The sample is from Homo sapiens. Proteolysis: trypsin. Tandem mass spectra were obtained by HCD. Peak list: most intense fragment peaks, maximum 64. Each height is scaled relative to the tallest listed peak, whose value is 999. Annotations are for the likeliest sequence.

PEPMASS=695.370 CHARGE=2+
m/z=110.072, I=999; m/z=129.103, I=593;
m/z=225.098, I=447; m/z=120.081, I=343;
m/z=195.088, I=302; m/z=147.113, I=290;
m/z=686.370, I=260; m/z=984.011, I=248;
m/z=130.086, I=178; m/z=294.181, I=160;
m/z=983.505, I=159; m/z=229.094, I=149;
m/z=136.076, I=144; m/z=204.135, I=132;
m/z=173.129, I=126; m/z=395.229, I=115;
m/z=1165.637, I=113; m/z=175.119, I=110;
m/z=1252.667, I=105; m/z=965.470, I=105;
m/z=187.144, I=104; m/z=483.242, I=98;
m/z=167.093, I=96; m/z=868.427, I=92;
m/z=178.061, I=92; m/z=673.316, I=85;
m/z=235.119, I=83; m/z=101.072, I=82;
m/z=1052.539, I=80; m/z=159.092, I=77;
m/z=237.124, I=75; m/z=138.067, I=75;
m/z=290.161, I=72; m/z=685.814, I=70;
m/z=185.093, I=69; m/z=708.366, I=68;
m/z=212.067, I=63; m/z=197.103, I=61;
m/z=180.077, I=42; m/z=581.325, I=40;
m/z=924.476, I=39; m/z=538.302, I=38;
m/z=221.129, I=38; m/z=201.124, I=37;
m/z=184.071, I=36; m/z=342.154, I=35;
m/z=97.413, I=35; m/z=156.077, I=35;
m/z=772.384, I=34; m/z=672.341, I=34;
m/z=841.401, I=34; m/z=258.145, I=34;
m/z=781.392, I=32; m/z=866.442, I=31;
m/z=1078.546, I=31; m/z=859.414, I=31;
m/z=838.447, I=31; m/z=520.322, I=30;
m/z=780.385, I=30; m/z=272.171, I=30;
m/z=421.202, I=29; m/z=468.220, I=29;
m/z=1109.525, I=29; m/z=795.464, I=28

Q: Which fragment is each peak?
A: y1 = 147.113; y2 = 294.181; y3 = 395.229; y5 = 581.325; y7 = 795.464; y10 = 1165.637; y11 = 1252.667; b2 = 225.098; b6 = 708.366; y1-H2O = 129.103; y1-NH3 = 130.086; b10-H2O = 1078.546; a2 = 197.103; p-H2O++ = 686.370; int. SL-CO = 173.129; int. SL = 201.124; Imm-Q = 101.072; Imm-H = 110.072; Imm-F = 120.081

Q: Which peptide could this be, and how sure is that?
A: HSLQEITSVTFK
Posterior probability: 0.99